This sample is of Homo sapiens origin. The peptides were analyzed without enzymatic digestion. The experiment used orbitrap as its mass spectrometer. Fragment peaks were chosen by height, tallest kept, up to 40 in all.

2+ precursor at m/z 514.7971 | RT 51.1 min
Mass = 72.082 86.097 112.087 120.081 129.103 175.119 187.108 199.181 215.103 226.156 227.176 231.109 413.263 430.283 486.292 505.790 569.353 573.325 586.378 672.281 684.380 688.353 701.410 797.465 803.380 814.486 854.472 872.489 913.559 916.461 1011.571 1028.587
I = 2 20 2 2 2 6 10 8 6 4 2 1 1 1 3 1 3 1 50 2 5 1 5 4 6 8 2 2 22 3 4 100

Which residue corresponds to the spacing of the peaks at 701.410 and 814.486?
A difference of 113.076 is observed; it matches leucine or isoleucine (L/I), residue mass 113.084.

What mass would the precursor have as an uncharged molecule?
1027.580 Da [(m/z − 1.00728) × 2].

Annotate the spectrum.
1028.587: prec
586.378: y5
913.559: y8
86.097: Imm-L/I
187.108: a2
814.486: y7
215.103: b2
175.119: y1
701.410: y6
684.380: y6-17
797.465: y7-17
569.353: y5-17
854.472: b8
72.082: Imm-V
112.087: Imm-R-17
430.283: y3
413.263: y3-17
505.790: prec-18(2+)

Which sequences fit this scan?
DVLDGVVRR
ID confidence: high, 99%
Close rivals: none